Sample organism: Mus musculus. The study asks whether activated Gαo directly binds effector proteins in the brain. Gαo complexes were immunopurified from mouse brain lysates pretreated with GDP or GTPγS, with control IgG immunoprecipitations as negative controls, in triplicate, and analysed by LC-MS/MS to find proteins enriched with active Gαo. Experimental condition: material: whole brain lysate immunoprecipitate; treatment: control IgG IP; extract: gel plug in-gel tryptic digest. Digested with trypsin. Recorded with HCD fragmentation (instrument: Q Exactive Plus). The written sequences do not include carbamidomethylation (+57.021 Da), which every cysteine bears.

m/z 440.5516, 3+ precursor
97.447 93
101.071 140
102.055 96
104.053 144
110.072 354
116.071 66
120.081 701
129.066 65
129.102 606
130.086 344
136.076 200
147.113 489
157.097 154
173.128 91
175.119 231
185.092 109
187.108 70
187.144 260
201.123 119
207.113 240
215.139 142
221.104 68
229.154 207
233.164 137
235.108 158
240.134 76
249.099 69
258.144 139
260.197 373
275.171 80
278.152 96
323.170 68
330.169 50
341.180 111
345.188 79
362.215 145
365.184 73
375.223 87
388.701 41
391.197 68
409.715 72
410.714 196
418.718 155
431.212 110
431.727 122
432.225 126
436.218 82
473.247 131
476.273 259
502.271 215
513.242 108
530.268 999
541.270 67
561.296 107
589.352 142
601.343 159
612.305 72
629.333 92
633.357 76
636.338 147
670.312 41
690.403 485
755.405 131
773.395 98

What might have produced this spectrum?
1. PSFSQHSLASMK [almost certain, 99%]

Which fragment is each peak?
120.081: imm. F, 129.102: y1-H2O, 147.113: y1, 110.072: imm. H, 130.086: y1-NH3, 157.097: a2, 636.338: y6, 104.053: imm. M, 101.071: imm. Q, 185.092: b2, 513.242: b10-NH3^2, 773.395: y7, 278.152: y2, 436.218: y4, 365.184: y3, 330.169: y9^3